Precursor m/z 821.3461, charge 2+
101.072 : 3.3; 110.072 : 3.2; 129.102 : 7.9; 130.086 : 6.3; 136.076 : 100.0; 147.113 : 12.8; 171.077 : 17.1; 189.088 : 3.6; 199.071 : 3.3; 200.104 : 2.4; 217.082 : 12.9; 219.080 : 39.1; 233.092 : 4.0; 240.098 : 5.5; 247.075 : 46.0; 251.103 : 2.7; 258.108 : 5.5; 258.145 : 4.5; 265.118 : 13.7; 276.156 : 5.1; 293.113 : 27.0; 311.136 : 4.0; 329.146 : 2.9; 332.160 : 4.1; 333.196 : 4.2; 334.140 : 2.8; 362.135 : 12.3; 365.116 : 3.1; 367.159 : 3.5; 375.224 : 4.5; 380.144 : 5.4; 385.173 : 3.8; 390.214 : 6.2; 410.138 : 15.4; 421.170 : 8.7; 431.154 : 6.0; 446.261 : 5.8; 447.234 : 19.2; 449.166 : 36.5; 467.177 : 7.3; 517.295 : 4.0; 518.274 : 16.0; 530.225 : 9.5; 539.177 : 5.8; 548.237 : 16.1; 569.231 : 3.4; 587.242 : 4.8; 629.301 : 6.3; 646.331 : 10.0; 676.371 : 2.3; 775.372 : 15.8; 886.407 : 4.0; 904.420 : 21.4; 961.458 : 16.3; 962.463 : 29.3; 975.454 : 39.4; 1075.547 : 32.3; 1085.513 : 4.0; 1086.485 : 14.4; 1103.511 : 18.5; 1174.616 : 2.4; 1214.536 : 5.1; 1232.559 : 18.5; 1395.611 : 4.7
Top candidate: DMYEQAEEQAGGWK
Match confidence: 99%
Not ruled out: n/a
Mods: none | Cleavages seen: 12 of 13 | Protein: Flavohemoprotein (hmp, P49852) | Location: 139-152 | Protein's organism: Bacillus subtilis | Observed mass: 1640.678 Da | Residues whose order the peaks leave open: D1-M2
What each peak is:
147.113 → y1
333.196 → y2
390.214 → y3
447.234 → y4
518.274 → y5
646.331 → y6
775.372 → y7
904.420 → y8
975.454 → y9
1103.511 → y10
1232.559 → y11
1395.611 → y12
247.075 → b2
410.138 → b3
539.177 → b4
129.102 → y1-H2O
130.086 → y1-NH3
629.301 → y6-NH3
886.407 → y8-H2O
1085.513 → y10-H2O
1086.485 → y10-NH3
1214.536 → y11-H2O
219.080 → a2
200.104 → int QA
240.098 → int EQ-H2O
258.108 → int EQ
265.118 → int YE-CO
293.113 → int YE
311.136 → int EQA-H2O
329.146 → int EQA
421.170 → int YEQ
101.072 → immonium Q
136.076 → immonium Y

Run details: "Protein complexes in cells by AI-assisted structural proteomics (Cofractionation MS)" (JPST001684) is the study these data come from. This sample is of Bacillus subtilis subsp. subtilis str. 168 origin. Sample details: strain: 168. The proteins underwent trypsin digestion. The mass spectrometer used for acquisition was Q Exactive.